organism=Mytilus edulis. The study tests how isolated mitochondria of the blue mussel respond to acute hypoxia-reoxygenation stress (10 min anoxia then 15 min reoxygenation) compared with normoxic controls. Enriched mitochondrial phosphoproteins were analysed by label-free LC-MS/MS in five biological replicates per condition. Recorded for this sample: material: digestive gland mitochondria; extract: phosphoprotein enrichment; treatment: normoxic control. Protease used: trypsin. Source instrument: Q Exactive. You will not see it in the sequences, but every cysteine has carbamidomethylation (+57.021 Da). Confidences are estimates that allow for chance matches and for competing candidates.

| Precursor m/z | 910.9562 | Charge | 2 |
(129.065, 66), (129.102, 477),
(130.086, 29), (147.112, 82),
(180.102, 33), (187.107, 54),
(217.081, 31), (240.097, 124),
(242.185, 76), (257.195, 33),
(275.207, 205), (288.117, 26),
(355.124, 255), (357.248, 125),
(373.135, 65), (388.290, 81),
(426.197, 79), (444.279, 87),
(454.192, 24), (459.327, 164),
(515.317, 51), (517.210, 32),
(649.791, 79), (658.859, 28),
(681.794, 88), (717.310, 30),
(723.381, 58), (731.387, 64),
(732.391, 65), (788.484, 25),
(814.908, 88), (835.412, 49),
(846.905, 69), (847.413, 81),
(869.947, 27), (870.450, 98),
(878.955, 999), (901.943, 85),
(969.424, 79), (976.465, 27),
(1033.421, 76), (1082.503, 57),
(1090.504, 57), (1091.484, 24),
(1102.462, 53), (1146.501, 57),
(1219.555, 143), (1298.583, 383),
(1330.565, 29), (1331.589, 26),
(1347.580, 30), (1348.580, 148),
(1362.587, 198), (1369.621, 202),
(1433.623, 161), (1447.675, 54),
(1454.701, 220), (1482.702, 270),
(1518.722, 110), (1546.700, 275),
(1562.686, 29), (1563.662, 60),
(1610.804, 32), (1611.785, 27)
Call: LM[+15.9949]DENREEITDALKK
Reliability: secure
Could also be: -
Calculated monoisotopic mass: 1819.8986 Da | Error: -0.4 ppm | Intensity explained: 61% | Bonds covered: 8 of 14 | Neutral mass: 1819.898 Da | Residues whose order the peaks leave open: L1-D3, N5-E8, T10-D11
Matched peaks:
- y1+, 147.112
- y2+, 275.207
- y3+, 388.290
- y4+, 459.327
- y7+, 788.484
- y11++, 658.859
- y12++, 723.381
- b8+, 1033.421
- b8++, 517.210
- b9+, 1146.501
- b11+, 1362.587
- b11++, 681.794
- b12+, 1433.623
- b12++, 717.310
- b13+, 1546.700
- y1-H2O+, 129.102
- y1-NH3+, 130.086
- y2-H2O+, 257.195
- b8-CH4SO+, 969.424
- b9-CH4SO+, 1082.503
- b11-CH4SO+, 1298.583
- b12-CH4SO+, 1369.621
- b13-CH4SO+, 1482.702
- b14-CH4SO+, 1610.804
- prec-CH4SO++, 878.955
- prec-H2O++, 901.943
- internal-TDA, 288.117